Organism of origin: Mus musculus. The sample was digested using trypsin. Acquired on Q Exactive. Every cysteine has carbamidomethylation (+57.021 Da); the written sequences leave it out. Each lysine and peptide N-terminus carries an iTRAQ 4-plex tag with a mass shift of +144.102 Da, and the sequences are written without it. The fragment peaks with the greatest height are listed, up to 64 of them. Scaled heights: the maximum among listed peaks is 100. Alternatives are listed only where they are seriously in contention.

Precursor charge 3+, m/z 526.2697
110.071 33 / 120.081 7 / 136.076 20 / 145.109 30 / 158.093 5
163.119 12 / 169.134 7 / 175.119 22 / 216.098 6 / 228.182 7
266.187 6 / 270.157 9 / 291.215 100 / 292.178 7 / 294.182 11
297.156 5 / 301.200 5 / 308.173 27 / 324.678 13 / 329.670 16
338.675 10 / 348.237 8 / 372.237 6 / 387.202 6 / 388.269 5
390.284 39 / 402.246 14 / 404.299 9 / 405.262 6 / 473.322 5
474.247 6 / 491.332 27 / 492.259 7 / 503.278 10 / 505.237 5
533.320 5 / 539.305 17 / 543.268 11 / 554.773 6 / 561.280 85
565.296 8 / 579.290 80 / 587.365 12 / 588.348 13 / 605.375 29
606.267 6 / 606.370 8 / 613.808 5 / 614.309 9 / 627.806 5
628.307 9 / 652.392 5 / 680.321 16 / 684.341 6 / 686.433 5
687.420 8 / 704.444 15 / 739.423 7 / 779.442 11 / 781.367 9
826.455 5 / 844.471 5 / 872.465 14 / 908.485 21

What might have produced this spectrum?
FICDASSLHQVR
Certainty: very high

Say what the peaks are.
175.119 is y1, 402.246 is y3, 539.305 is y4, 270.157 is y4++, 652.392 is y5, 739.423 is y6, 826.455 is y7, 292.178 is b1, 405.262 is b2, 565.296 is b3, 680.321 is b4, 158.093 is y1-NH3, 110.071 is immonium H, 120.081 is immonium F, 145.109 is whole tag